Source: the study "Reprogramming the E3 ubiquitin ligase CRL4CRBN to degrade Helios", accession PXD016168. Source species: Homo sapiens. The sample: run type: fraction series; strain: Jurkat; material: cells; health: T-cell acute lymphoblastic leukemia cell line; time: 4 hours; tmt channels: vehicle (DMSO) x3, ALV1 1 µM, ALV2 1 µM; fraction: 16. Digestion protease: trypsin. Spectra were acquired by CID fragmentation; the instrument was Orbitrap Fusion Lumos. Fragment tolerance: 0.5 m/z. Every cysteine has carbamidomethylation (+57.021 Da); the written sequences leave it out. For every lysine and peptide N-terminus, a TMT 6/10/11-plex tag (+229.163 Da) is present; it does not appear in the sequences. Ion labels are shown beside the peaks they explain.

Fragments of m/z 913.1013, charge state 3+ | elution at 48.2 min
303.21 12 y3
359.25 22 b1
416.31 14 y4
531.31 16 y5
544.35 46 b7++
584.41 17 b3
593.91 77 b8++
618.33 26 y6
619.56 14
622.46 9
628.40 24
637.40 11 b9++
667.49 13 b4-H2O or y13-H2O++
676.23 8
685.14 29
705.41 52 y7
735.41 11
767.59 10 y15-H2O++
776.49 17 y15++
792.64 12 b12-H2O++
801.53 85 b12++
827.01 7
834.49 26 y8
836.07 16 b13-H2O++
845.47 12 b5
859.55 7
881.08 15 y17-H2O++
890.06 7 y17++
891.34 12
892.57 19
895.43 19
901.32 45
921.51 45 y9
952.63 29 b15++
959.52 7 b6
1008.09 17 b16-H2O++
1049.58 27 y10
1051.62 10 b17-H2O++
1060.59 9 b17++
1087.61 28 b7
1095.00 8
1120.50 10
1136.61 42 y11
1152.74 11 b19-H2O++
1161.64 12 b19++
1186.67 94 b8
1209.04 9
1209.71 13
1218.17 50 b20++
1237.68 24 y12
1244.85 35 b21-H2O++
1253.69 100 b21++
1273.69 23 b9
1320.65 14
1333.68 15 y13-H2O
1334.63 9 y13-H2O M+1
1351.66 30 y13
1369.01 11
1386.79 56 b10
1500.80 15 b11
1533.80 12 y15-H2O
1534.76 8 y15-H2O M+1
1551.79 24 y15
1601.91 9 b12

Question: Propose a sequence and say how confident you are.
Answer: EPQTCNQVSLNTSQSESSDLAGR
Certainty: 99%
Other possibilities: n/a

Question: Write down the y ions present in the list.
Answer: y3, y4, y5, y6, y7, y8, y9, y10, y11, y12, y13, y15 and y17.

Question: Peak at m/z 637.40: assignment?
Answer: At m/z 637.40 the ion is b9++, which denotes the first 9 residues (EPQTCNQVS), charge 2+.